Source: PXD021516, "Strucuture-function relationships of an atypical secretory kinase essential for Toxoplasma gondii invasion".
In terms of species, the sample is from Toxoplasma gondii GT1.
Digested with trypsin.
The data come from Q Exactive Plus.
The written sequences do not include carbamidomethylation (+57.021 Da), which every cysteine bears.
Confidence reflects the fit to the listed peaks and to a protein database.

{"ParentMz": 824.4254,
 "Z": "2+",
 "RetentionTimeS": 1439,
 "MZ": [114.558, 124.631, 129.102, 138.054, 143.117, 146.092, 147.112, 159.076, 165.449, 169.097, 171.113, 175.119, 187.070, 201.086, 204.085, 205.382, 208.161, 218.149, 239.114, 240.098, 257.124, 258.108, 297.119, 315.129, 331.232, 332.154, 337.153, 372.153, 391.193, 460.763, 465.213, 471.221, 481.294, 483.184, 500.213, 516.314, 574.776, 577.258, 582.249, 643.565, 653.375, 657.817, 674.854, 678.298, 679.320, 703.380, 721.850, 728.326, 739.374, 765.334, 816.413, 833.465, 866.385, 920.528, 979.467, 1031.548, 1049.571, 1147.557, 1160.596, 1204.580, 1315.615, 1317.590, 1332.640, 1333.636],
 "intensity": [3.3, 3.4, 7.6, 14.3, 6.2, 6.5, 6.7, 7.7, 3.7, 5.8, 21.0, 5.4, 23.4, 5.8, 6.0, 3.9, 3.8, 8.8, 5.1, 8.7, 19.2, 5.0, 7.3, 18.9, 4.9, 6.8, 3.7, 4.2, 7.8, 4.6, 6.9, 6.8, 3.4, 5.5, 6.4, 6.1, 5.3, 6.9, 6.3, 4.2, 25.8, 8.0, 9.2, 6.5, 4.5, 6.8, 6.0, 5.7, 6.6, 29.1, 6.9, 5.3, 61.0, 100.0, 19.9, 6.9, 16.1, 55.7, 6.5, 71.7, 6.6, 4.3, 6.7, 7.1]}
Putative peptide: VAEGNQEPAVHNALAK (prob. 99%)
Elemental formula: C70H114N22O24; Monoisotopic mass: 1646.8376 Da; Source protein: Clathrin heavy chain (TGGT1_290950, A0A125YSB0); Order not shown by the fragments: V1-A2, G4-N5, P8-V10, N12-A13
Fragment matches: 147.11 [y1], 218.15 [y2], 331.23 [y3], 516.31 [y5], 653.38 [y6], 920.53 [y9], 460.76 [y9^2], 1049.57 [y10], 674.85 [y13^2], 739.37 [y14^2], 171.11 [b2], 471.22 [b5], 728.33 [b7], 129.10 [y1-18], 1031.55 [y10-18], 1160.60 [y11-17], 582.25 [b6-17], 143.12 [a2], 240.10 [internal AEG-18], 258.11 [internal AEG], 372.15 [internal NQE]